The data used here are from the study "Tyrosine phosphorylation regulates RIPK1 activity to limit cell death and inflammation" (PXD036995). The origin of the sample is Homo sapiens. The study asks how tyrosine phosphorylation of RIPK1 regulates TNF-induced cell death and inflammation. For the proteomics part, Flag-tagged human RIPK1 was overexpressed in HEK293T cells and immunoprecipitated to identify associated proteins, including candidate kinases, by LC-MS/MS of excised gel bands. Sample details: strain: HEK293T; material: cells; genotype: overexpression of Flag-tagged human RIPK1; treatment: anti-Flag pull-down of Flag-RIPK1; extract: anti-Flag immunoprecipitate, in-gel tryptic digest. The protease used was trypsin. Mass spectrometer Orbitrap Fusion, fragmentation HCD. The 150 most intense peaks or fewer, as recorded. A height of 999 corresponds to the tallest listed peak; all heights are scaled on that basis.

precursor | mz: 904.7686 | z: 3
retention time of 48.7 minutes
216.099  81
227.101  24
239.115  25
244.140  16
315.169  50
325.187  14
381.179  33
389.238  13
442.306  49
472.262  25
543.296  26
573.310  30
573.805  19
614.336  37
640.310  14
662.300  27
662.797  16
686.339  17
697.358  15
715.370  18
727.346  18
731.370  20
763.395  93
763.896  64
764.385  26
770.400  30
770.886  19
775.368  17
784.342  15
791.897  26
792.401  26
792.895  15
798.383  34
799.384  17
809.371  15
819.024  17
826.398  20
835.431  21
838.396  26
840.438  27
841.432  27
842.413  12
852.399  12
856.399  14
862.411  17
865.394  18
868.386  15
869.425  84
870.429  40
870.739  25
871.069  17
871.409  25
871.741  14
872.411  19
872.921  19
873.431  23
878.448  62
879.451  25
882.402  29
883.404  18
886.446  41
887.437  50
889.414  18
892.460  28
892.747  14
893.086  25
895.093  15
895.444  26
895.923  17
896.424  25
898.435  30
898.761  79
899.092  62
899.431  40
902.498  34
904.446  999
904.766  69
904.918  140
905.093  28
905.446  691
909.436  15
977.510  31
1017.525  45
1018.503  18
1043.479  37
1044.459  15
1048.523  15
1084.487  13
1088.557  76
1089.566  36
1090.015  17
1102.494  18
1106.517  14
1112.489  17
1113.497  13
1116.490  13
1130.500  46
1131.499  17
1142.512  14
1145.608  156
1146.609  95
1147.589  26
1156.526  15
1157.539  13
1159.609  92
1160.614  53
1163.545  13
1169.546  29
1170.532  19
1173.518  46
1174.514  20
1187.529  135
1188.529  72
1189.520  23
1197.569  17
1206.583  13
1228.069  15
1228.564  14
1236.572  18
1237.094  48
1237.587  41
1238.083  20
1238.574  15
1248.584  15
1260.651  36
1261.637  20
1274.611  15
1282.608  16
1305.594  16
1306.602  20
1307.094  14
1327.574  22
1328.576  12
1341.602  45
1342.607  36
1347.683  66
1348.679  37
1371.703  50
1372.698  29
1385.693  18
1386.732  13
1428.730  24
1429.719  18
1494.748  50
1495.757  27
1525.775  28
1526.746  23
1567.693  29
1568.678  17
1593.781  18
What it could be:
#1 SRPNASGGAAC(+71.04)SGPGPEPAVFC(+57.02)EPVVK (confidence 0.90)
Modifications: propionamide on C11 and carbamidomethylation on C22; Molecular formula: C115H182N34O38S2; Calculated monoisotopic mass: 2711.2796 Da; Mass error: +1.6 ppm; Backbone bonds with an ion: 14 of 26; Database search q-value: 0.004; Organism: Homo sapiens; Observed mass: 2711.284 Da
Assignments:
  216.099 internal ASG
  244.140 b2
  381.179 internal PGPE
  442.306 y4
  573.310 y10 2+
  662.300 b15-H2O 2+
  662.797 b15-H2O 2+ M+1
  686.339 y12 2+
  727.346 b8
  731.370 y6
  763.395 y14 2+
  763.896 y14 2+ M+1
  784.342 b17 2+
  791.897 y15 2+
  792.401 y15 2+ M+1
  798.383 b9
  799.384 b9 M+1
  826.398 y16-H2O 2+
  835.431 y16 2+
  841.432 a10
  852.399 b10-NH3
  868.386 b19 2+
  869.425 b10
  870.429 b10 M+1
  878.448 y7
  879.451 y7 M+1
  898.761 precursor-H2O 3+
  899.092 precursor-H2O 3+ M+1
  899.431 precursor-H2O 3+ M+2
  904.766 precursor 3+
  905.093 precursor 3+ M+1
  909.436 b20-NH3 2+
  977.510 y8
  1043.479 b11
  1112.489 b12-H2O
  1113.497 b12-H2O M+1
  1130.500 b12
  1131.499 b12 M+1
  1145.608 y10
  1146.609 y10 M+1
  1187.529 b13
  1188.529 b13 M+1
  1274.611 b26-H2O 2+
  1341.602 b15
  1342.607 b15 M+1
  1371.703 y12
  1372.698 y12 M+1
  1428.730 y13
  1525.775 y14
  1567.693 b17